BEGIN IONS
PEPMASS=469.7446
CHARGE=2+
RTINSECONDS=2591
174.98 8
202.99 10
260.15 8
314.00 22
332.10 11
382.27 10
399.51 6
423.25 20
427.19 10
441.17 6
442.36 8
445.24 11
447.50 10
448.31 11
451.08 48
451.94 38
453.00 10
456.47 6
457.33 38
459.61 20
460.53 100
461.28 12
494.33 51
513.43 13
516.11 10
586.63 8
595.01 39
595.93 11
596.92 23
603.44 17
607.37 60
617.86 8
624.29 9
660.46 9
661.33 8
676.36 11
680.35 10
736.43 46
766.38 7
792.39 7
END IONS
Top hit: DSEIAYLK
Probability: 99%
Alternatives: none
PTMs: none | Chemical formula: C42H67N9O15 | Error: -1.1 ppm | Explained intensity: 49% | Cleavages seen: 6 of 7 | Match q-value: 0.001 | Precursor neutral mass: 937.475 Da | Stretches of unproven order: D1-S2
Identified fragments:
260.15 → y(2) +LK
423.25 → y(3) +Y
494.33 → y(4) +A
607.37 → y(5) +I
736.43 → y(6) +E
202.99 → b(2) +DS
332.10 → b(3) +E
445.24 → b(4) +I
516.11 → b(5) +A
792.39 → b(7) +YL
314.00 → b(3)-H2O
427.19 → b(4)-H2O
174.98 → a(2)
460.53 → p-H2O 2+

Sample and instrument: enzyme=trypsin. Instrument: LTQ Orbitrap Velos; fragmentation: CID. Fragments were measured at unit resolution, so match them within 0.5 m/z.